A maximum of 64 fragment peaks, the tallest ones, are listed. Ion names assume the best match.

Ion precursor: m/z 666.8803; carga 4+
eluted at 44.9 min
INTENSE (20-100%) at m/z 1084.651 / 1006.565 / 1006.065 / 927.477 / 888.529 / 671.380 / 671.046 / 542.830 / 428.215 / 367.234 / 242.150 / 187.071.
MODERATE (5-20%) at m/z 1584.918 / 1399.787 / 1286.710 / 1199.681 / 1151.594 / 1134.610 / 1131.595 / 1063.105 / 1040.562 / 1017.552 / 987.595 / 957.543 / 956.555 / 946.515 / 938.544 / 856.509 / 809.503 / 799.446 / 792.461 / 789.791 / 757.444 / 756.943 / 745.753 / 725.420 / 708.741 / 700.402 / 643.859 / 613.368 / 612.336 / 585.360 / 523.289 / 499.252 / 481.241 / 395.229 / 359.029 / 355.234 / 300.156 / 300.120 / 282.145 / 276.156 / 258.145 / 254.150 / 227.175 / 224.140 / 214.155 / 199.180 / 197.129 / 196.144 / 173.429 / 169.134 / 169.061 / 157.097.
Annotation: y(2) +EK (276.16), y(5) +PLV (585.36), y(7) +FR (888.53), y(8) +V (987.60), y(9) +P (1084.65), y(9)(2+) (542.83), y(10) +D (1199.68), y(11) +S (1286.71), y(11)(2+) (643.86), y(12) +L (1399.79), y(12)(2+) (700.40), y(13)(2+) +L (756.94), y(14)(2+) +A (792.46), y(15)(2+) +K (856.51), y(17)(2+) +SD (957.54), y(18)(2+) +P (1006.07), y(18)(3+) (671.05), y(19)(3+) +L (708.74), b(2) +EG (187.07), b(3) +L (300.16), y(2)-H2O (258.15), b(2)-H2O (169.06), b(3)-H2O (282.15), b(4)-H2O (395.23), b(5)-H2O (523.29), b(11)-H2O (1134.61), int. PV-CO (169.13), int. PV (197.13), int. LL-CO (199.18), int. LQ-CO (214.16), int. LL (227.18), int. LQ (242.15), int. PSD (300.12), int. LLQ (355.23), int. PSDK (428.22), int. PSDKA (499.25), int. PSDKAL (612.34), y(18)(3+) isotope (671.38), y(13)(2+) isotope (757.44), y(18)(2+) isotope (1006.57)
Ranking:
- EGLLQLPSDKALLSDPVFRPLVEK 99%
PTMs: none | Chemical formula: C122H202N30O36 | Calculated monoisotopic mass: 2663.4898 Da | Error: +0.9 ppm | Matched intensity: 76% | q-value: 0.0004 | Measured neutral mass: 2663.492 Da | Order not shown by the fragments: E1-G2, L4-Q5, S8-D9, F18-R19, P20-V22, E23-K24

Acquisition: Protease used: trypsin. The fragmentation method was HCD, and the measurements were made on Orbitrap Fusion.